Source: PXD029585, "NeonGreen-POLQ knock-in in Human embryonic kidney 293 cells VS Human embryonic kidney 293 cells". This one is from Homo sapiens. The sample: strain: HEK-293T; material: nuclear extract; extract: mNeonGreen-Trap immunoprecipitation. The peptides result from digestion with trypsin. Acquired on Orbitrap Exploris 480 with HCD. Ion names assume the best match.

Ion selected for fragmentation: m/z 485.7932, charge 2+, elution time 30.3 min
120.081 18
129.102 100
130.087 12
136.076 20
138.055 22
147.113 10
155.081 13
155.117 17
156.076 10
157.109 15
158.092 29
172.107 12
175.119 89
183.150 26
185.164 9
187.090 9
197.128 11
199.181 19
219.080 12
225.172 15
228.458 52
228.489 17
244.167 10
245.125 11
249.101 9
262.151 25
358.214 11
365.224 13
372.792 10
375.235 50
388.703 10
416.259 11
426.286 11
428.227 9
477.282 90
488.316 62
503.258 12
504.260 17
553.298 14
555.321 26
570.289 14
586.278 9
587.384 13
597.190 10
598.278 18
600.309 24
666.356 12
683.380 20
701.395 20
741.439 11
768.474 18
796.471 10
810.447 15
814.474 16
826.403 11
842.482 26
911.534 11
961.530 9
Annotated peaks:
| m/z | ion |
|---|---|
| 175.119 | y1 +R |
| 416.259 | y3 +QL |
| 701.395 | y6 +GVE |
| 814.474 | y7 +L |
| 426.286 | b4 |
| 555.321 | b5 +E |
| 683.380 | b6 +Q |
| 796.471 | b7 +L |
| 157.109 | y1-H2O |
| 158.092 | y1-NH3 |
| 666.356 | b6-NH3 |
| 768.474 | a7 |
| 477.282 | precursor-NH3 2+ |
First choice: RLGVEQLR
Reliability: 0.99
PTMs: none
Formula: C41H75N15O12
Cleavages seen: 6 of 7
Protein match: Phosphatidylglycerophosphatase and protein-tyrosine phosphatase 1 (PTPMT1, Q8WUK0)
Residues: 89-96
Measured neutral mass: 969.572 Da
Stretches of unproven order: G3-V4